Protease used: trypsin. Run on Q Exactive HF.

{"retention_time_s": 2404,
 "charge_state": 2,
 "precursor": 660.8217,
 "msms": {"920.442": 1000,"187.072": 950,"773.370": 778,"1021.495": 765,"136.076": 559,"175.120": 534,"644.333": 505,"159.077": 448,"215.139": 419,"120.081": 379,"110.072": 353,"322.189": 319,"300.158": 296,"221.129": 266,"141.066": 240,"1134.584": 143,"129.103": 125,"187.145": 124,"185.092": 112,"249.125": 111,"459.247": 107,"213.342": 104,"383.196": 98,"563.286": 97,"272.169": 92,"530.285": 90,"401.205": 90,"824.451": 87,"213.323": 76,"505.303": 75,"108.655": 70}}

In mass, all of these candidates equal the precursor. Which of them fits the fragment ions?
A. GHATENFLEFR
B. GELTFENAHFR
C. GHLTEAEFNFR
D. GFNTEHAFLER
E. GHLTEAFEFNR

Result: B, GELTFENAHFR. b and y ions matched in the spectrum: 2 for A, 12 for B, 2 for C, 1 for D and 1 for E.

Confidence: 0.99
What each peak is: imm(H) (110.072), imm(F) (120.081), a2 (159.077), y1 (175.120), b2 (187.072), internal LT-CO (187.145), internal LT (215.139), internal TF-CO (221.129), internal TF (249.125), b3 (300.158), y2 (322.189), b4-H2O (383.196), b4 (401.205), y3 (459.247), y4 (530.285), y5 (644.333), y6 (773.370), y7 (920.442), y8 (1021.495), y9 (1134.584)